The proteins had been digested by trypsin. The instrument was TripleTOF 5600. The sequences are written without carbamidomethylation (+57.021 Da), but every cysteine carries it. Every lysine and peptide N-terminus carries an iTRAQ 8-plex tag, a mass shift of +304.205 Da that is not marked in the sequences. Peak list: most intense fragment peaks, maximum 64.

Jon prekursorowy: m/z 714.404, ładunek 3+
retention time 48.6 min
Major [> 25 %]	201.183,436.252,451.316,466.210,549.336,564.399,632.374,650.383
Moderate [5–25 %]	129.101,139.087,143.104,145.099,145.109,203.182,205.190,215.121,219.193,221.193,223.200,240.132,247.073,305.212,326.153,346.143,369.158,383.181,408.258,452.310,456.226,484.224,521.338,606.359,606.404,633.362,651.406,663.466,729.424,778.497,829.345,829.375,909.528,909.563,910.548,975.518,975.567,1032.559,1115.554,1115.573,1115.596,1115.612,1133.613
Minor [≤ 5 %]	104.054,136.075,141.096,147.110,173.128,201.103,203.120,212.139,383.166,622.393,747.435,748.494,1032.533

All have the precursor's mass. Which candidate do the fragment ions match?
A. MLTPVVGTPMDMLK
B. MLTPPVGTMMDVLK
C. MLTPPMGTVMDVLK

Option C.

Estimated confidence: confident
Labelled peaks: 104.05 immonium M; 247.07 MD internal; 305.21 intact tag; 326.15 PPM internal; 346.14 VMD internal; 408.26 a1; 436.25 b1; 451.32 y1; 484.22 PPMGT internal; 521.34 a2; 549.34 b2; 564.40 y2; 622.39 a3; 632.37 b3-H2O; 650.38 b3; 663.47 y3; 729.42 b4-H2O; 747.44 b4; 778.50 y4; 909.53 y5; 975.52 b6; 1032.56 b7; 1115.60 b8-H2O; 1133.61 b8